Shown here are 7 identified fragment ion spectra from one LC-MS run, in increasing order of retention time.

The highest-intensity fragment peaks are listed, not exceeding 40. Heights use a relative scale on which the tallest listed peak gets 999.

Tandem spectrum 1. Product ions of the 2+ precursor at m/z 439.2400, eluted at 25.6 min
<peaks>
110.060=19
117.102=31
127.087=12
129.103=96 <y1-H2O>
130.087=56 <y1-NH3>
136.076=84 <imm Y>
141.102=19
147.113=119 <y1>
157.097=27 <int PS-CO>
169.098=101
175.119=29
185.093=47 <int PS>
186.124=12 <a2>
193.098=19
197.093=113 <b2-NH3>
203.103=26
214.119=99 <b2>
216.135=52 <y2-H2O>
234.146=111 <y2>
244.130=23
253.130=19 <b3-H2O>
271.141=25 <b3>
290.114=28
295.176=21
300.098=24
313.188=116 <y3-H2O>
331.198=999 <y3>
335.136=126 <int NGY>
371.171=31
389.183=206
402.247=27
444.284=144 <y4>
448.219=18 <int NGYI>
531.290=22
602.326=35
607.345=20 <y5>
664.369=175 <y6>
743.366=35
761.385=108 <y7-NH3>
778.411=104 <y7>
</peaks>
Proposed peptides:
1. VNGYIPSK	90%
Calculated monoisotopic mass: 876.4705 Da | Protein match: Contactin-5 (CNTN5, O94779) | Protein positions: 337-344 | Residues the ladder does not order: none

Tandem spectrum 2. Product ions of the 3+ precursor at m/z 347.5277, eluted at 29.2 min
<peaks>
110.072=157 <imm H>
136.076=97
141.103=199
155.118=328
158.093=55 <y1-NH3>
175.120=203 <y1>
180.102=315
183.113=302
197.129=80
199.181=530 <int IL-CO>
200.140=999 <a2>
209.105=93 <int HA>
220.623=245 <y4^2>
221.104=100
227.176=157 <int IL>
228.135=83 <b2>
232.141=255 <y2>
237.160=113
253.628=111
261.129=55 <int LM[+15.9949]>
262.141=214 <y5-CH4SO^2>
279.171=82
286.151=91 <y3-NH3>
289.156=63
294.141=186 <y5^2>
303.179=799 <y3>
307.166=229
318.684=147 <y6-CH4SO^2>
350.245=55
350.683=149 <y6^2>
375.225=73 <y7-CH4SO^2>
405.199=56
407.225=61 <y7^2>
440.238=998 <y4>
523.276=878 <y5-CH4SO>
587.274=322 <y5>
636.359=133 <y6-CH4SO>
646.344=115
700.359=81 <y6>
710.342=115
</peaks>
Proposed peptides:
1. NILLM[+15.9949]HAGR	99%
Calculated monoisotopic mass: 1039.5597 Da | Protein match: Contactin-5 (CNTN5, O94779) | Protein positions: 639-647 | Residues the ladder does not order: N1-I2

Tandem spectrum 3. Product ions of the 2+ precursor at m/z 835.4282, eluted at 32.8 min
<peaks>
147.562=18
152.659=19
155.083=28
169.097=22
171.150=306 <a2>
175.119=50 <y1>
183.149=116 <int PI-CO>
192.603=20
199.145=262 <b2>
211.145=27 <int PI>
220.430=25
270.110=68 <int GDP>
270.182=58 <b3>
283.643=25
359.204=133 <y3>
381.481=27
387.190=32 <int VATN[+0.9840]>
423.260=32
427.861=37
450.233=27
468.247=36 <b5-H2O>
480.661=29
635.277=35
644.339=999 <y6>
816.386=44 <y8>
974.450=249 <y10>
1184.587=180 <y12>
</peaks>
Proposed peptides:
1. VVATN[+0.9840]PIGTGDPSTPSR	90%
2. VVATNPIGTGDPSTPSR at M+1	10%
Calculated monoisotopic mass: 1668.8319 Da | Protein match: Contactin-5 (CNTN5, O94779) | Protein positions: 748-764 | Residues the ladder does not order: T4-N5, P6-I7, G8-T9, G10-D11, P12-T14, P15-S16

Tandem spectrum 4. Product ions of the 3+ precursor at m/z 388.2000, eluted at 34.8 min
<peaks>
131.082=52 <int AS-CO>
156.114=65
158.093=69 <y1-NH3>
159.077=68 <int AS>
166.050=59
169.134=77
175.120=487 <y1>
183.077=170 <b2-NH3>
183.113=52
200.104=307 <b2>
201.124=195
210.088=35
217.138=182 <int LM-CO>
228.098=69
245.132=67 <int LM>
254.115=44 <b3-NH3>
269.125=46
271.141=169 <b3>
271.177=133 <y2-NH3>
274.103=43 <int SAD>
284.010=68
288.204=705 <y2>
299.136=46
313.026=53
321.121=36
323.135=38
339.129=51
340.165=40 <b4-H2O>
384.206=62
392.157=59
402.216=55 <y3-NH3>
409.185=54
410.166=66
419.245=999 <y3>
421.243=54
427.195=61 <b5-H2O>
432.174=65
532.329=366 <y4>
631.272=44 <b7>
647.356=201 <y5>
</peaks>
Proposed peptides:
1. AQASSADLMIR	90%
Calculated monoisotopic mass: 1161.5812 Da | Protein match: Contactin-5 (CNTN5, O94779) | Protein positions: 628-638 | Residues the ladder does not order: A1-Q2, S4-A6

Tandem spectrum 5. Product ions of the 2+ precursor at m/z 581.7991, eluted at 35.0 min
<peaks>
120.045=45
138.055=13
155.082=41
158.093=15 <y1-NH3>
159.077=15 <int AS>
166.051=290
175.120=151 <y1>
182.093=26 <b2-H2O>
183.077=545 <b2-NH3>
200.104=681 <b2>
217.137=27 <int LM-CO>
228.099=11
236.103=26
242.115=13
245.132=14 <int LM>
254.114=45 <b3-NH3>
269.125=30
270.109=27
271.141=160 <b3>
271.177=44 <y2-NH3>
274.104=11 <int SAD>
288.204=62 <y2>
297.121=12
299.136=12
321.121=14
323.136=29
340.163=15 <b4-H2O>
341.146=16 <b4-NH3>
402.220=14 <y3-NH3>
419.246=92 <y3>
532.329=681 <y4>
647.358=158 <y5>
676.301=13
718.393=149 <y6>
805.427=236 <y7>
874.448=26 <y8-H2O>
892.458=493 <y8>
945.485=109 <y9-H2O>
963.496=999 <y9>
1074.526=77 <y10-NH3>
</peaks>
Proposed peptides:
1. AQASSADLMIR	99%
Calculated monoisotopic mass: 1161.5812 Da | Protein match: Contactin-5 (CNTN5, O94779) | Protein positions: 628-638 | Residues the ladder does not order: A1-Q2

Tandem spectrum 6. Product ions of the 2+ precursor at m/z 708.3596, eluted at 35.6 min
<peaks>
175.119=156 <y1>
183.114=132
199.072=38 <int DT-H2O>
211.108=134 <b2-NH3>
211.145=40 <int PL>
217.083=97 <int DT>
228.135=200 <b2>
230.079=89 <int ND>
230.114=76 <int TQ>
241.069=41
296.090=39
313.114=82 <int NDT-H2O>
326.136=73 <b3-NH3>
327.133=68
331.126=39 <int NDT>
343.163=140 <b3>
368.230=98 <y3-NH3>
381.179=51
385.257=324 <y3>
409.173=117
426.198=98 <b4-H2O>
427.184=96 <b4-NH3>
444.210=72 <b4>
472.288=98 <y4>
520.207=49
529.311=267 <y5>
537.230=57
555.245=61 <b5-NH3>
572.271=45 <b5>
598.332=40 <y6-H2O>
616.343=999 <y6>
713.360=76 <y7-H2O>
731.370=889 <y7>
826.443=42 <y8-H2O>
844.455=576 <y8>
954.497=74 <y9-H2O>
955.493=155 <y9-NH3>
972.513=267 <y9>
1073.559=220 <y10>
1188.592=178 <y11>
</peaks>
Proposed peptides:
1. LNDTQLDSGSPLR	99%
Calculated monoisotopic mass: 1414.7052 Da | Protein match: Contactin-5 (CNTN5, O94779) | Protein positions: 396-408 | Residues the ladder does not order: L1-N2, P11-L12

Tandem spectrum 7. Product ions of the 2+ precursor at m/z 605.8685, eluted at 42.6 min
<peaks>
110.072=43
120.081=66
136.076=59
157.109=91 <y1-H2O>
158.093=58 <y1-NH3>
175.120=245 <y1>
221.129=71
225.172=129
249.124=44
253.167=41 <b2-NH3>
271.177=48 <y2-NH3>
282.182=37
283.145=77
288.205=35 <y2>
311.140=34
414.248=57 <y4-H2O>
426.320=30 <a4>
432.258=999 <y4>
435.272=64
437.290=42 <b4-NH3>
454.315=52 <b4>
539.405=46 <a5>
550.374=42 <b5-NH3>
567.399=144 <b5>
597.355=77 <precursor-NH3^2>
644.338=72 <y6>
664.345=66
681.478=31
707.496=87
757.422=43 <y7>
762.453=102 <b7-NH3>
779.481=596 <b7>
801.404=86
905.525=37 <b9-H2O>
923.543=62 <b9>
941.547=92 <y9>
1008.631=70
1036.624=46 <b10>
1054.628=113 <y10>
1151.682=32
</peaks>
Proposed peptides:
1. RIAILPDGSLR	99%
Calculated monoisotopic mass: 1209.7194 Da | Protein match: Contactin-5 (CNTN5, O94779) | Protein positions: 527-537 | Residues the ladder does not order: A3-I4, P6-D7, G8-S9

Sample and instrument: Organism: Homo sapiens. Peptides were produced with trypsin as the protease. Which fragmentation method? HCD.